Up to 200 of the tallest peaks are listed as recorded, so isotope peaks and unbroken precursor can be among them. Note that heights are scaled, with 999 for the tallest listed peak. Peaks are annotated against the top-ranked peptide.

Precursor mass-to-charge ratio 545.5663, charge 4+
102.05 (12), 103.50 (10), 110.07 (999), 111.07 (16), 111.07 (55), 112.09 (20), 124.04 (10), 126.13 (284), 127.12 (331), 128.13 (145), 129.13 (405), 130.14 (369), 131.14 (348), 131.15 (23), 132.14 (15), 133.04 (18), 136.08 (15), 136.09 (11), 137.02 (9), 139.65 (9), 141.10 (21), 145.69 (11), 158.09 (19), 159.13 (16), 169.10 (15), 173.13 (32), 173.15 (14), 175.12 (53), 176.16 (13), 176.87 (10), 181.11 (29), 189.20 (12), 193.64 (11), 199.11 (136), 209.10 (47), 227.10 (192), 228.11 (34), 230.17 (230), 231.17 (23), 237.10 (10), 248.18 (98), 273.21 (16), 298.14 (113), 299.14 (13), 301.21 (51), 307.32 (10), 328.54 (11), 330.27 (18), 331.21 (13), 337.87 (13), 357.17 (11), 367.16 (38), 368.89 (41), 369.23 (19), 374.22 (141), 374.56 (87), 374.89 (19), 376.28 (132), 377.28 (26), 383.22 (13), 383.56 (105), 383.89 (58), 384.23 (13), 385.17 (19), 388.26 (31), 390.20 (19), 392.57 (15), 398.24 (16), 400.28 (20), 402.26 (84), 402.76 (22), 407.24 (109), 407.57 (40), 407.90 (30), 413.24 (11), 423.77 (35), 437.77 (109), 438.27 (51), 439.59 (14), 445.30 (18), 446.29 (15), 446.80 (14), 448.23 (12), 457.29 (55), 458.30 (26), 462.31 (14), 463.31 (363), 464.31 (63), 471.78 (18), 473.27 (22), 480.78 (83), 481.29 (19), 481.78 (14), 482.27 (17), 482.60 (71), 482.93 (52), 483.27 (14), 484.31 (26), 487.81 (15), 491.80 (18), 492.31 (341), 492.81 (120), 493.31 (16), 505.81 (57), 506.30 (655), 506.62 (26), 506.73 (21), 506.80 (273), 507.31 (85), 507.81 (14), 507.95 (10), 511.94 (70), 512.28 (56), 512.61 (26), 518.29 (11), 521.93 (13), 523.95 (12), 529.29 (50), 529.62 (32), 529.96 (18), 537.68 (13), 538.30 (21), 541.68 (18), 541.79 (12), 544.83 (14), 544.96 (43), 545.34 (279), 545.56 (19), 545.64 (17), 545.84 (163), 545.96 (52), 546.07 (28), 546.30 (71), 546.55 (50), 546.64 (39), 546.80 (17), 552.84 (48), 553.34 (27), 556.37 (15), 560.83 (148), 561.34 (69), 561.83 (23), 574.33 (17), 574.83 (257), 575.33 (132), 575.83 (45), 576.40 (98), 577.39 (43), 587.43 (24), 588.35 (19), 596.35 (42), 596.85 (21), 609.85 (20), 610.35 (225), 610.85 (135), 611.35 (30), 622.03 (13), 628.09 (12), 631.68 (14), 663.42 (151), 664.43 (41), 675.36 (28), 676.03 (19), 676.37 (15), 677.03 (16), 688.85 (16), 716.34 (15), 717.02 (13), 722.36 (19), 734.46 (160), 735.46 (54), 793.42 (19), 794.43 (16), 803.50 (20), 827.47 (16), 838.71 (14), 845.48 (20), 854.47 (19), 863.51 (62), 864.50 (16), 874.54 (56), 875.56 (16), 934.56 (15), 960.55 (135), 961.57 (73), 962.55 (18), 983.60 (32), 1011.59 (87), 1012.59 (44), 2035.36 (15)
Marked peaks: 376.28 y1 +K(tmt); 463.31 y2 +S; 576.40 y3 +L; 663.42 y4 +S; 734.46 y5 +A; 863.51 y6 +E; 960.55 y7 +P; 480.78 y7 2+; 587.43 b1 +(tmt)-K(tmt); 803.50 b3 +SE; 402.26 b3 2+; 874.54 b4 +A; 437.77 b4 2+; 1011.59 b5 +H; 506.30 b5 2+; 337.87 b5 3+; 574.83 b6 2+ +H; 383.56 b6 3+; 610.35 b7 2+ +A; 407.24 b7 3+; 439.59 b8 3+ +P; 482.60 b9 3+ +E; 445.30 y2-H2O; 446.29 y2-NH3; 845.48 y6-H2O; 471.78 y7-H2O 2+; 793.42 b11-H2O 2+; 983.60 a5; 141.10 int(AP-CO); 169.10 int(AP); 181.11 int(AH-CO); 199.11 int(PE-CO); 209.10 int(AH); 227.10 int(PE); 298.14 int(APE); 385.17 int(PEAS); 102.05 E immonium; 110.07 H immonium; 230.17 cleaved tag; 126.13 tag reporter; 127.12 tag reporter; 128.13 tag reporter; 129.13 tag reporter; 130.14 tag reporter; 131.14 tag reporter; 131.15 tag reporter; 111.07 H immonium iso1; 132.14 tag reporter iso1; 228.11 int(PE) iso1; 231.17 cleaved tag iso1; 299.14 int(APE) iso1; 377.28 y1 iso1; 383.89 b6 3+ iso1; 384.23 b6 3+ iso2; 402.76 b3 2+ iso1; 407.57 b7 3+ iso1; 407.90 b7 3+ iso2; 438.27 b4 2+ iso1; 464.31 y2 iso1; 482.93 b9 3+ iso1; 483.27 b9 3+ iso2; 506.80 b5 2+ iso1; 507.31 b5 2+ iso2; 507.81 b5 2+ iso3; 575.33 b6 2+ iso1; 575.83 b6 2+ iso2; 610.85 b7 2+ iso1; 611.35 b7 2+ iso2; 664.43 y4 iso1; 735.46 y5 iso1; 864.50 y6 iso1; 961.57 y7 iso1; 1012.59 b5 iso1
Proposed peptide: (tmt)-K(tmt)SEAHHAPEASLSK(tmt), 99%
Modifications: a TMT 6/10/11-plex tag on the N-terminus, a TMT 6/10/11-plex tag on K1 and a TMT 6/10/11-plex tag on K14; Calculated mass: 2178.2366 Da; From protein: Complement factor I (CFI, A0A3Q1MIF4); Location: 33-46; Neutral mass: 2178.236 Da; Residues the ladder does not order: S2-E3

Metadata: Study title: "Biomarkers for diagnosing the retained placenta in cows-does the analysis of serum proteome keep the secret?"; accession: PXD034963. Sample from Bos taurus. Peptides were produced with trypsin as the protease. Run on Q Exactive.